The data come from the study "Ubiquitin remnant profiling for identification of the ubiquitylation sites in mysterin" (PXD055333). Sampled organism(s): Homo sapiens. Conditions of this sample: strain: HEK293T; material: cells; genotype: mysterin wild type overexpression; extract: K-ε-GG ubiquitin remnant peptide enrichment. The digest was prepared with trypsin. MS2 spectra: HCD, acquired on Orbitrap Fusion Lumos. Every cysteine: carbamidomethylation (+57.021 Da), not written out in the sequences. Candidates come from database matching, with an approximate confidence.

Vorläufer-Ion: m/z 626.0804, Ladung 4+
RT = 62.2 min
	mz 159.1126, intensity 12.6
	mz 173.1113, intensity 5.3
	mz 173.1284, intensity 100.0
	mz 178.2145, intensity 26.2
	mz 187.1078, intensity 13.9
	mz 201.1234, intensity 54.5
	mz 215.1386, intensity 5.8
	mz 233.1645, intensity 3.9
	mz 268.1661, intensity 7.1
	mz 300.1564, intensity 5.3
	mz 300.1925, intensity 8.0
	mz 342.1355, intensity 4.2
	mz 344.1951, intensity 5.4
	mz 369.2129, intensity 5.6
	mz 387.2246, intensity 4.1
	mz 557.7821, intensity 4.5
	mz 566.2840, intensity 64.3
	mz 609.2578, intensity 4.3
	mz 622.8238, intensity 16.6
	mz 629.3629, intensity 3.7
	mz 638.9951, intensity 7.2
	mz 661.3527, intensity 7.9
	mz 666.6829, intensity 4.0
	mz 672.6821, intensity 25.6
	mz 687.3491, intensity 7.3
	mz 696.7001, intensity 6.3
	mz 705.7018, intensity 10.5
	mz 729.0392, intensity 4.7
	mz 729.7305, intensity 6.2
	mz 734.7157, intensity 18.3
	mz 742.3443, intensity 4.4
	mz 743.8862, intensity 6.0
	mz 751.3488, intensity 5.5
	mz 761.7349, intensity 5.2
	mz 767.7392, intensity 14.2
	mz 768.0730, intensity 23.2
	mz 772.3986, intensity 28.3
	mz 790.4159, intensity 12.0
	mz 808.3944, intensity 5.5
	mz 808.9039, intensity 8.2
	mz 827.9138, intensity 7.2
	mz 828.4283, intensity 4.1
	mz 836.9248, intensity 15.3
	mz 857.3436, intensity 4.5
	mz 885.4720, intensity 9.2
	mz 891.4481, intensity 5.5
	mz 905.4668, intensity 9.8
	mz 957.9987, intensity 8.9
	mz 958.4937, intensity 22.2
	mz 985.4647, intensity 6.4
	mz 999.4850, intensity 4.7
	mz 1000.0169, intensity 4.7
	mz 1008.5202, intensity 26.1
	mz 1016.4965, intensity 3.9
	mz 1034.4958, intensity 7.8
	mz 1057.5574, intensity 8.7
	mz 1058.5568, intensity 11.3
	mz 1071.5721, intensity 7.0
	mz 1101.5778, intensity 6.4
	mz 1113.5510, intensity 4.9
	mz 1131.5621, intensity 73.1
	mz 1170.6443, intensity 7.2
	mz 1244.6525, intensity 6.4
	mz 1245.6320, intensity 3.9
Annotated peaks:
a2	173.1284
y9	1131.5621
y9^2+	566.2840
b2	201.1234
y13^2+	772.3986
y16^2+	1008.5202
y16^3+	672.6821
y19^3+ isotope	768.0730
y18^3+	734.7157
y10^2+	622.8238
y14^2+	836.9248
y19^3+	767.7392
int(VS)	187.1078
int(VS-CO)	159.1126
y6	790.4159
y17^3+	705.7018
y7	905.4668
y15^2+	957.9987
b3	300.1925
y8	1034.4958
y11^2+	687.3491
y15^3+	638.9951
y14-H2O^2+	827.9138
b17^2+	985.4647
y10	1244.6525
y18^2+	1101.5778
y12^2+	743.8862
b4-H2O	369.2129
int(TK[GG])	344.1951
int(EGL)	300.1564
y9-H2O	1113.5510
y16-NH3^2+	1000.0169
b4	387.2246
y8-H2O	1016.4965
Peptide candidates:
1. SLVSVTK[GG]EGLELPEDEEEKKK, probability 0.99
Chemical formula: C107H181N27O41; Matched intensity: 75%; Bond coverage: 15 of 20; Neutral mass: 2500.292 Da; Stretches of unproven order: S1-L2, E18-K21